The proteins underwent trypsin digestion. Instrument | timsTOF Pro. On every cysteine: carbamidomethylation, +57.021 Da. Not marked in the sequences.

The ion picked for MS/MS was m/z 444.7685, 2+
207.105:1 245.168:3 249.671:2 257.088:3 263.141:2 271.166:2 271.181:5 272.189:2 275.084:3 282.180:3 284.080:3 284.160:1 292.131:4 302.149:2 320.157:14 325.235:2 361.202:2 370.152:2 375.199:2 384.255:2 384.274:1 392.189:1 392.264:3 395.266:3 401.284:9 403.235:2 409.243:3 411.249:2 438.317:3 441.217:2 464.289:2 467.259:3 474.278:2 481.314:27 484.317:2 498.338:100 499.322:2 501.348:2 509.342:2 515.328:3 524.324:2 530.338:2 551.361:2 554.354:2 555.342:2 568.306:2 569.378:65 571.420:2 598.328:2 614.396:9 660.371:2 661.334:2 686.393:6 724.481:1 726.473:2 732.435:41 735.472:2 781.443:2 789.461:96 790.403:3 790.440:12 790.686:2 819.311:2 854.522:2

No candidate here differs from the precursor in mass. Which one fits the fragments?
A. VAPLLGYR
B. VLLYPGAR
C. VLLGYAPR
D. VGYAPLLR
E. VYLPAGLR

Which one? D, VGYAPLLR. The b and y ion matches total 2 for A, 1 for B, 1 for C, 7 for D and 2 for E.

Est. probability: 0.99
Peak annotations:
401.284: y3+
498.338: y4+
249.671: y4++
569.378: y5+
732.435: y6+
789.461: y7+
320.157: b3+
271.181: y2-NH3+
384.255: y3-NH3+
481.314: y4-NH3+
302.149: b3-H2O+
282.180: APL internal